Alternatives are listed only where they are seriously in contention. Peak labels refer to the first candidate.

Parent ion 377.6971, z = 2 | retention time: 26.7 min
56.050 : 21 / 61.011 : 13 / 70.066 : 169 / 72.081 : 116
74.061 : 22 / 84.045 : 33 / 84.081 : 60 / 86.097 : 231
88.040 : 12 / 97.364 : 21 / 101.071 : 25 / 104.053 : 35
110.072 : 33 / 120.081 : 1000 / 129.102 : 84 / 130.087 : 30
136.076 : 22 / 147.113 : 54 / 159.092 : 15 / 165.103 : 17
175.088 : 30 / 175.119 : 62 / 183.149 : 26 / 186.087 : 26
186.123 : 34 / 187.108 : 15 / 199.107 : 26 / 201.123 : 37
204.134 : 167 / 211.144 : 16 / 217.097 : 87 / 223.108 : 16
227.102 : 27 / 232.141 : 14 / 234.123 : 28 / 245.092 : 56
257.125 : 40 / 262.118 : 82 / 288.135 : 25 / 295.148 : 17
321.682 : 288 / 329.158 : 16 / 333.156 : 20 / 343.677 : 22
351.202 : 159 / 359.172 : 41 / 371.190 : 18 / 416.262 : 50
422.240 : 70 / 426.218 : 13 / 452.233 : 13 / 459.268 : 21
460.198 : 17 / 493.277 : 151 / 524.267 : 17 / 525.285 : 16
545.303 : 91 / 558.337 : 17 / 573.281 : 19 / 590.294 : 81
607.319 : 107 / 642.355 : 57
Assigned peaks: 84.081: Imm-K-NH3; 120.081: Imm-F; 129.102: y1-H2O; 130.087: y1-NH3; 147.113: y1; 186.087: int NA; 186.123: y2-H2O; 187.108: y2-NH3; 204.134: y2; 234.123: a2; 245.092: b2-NH3; 257.125: int NAA; 262.118: b2; 333.156: b3; 351.202: y3; 422.240: y4; 493.277: y5; 590.294: y6-NH3; 607.319: y6
Candidate sequences:
- FNAAFGK	very high
Formula: C36H51N9O9; Theoretical neutral mass: 753.3810 Da; Explained intensity: 55%; Backbone bonds with an ion: 6 of 6; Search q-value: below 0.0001; Protein match: ParB/Sulfiredoxin domain-containing protein (Pden_3840, A1B8R2); Taxon: Paracoccus denitrificans; Observed mass: 753.380 Da; Residues whose order the peaks leave open: none

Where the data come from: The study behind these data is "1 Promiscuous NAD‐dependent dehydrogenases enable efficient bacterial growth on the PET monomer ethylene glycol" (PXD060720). organism=Paracoccus denitrificans SD1. Recorded for this sample: material: cells. Digested with trypsin. MS2 spectra: HCD, acquired on Orbitrap Exploris 480.